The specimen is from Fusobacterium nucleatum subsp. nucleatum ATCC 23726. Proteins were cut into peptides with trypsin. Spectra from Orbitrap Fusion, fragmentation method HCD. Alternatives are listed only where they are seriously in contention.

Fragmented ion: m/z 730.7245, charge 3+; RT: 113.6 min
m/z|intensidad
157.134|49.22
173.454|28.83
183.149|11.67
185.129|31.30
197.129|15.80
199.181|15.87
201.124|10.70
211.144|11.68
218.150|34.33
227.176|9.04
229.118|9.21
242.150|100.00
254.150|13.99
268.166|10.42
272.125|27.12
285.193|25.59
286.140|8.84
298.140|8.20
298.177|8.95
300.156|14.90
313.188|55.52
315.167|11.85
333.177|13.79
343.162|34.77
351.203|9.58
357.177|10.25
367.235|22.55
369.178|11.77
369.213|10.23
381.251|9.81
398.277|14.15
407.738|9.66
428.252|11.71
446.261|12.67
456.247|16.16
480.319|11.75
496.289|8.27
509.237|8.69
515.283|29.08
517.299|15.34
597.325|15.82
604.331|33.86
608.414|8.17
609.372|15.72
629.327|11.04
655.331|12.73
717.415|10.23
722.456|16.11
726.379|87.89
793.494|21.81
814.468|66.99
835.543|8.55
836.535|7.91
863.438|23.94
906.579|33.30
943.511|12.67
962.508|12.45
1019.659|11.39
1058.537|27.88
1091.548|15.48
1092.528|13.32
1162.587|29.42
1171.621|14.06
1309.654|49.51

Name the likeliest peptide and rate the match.
AGLAIGVDAIFAEVHPNPAEAK
Probability: 99%

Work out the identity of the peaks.
ion	m/z
b3	242.15
y7	726.38
b4	313.19
y12	1309.65
internal GVDA	343.16
y2	218.15
y11	1162.59
y5	515.28
internal GVD	272.13
a4	285.19
y8	863.44
y10	1091.55
internal DAI	300.16
y12^2	655.33
y9	962.51
y6^2	315.17
internal PAEA	369.18
y6	629.33
y2-17	201.12
internal VDA	286.14
internal PNPAE	509.24
internal PAE	298.14

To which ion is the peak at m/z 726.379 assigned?
The peak at m/z 726.379 is the ion y7, which here means the last 7 residues (PNPAEAK), charge 1+.

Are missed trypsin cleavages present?
No site was missed.

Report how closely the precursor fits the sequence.
From the calculated m/z, 730.7233, an error of +1.6 ppm follows.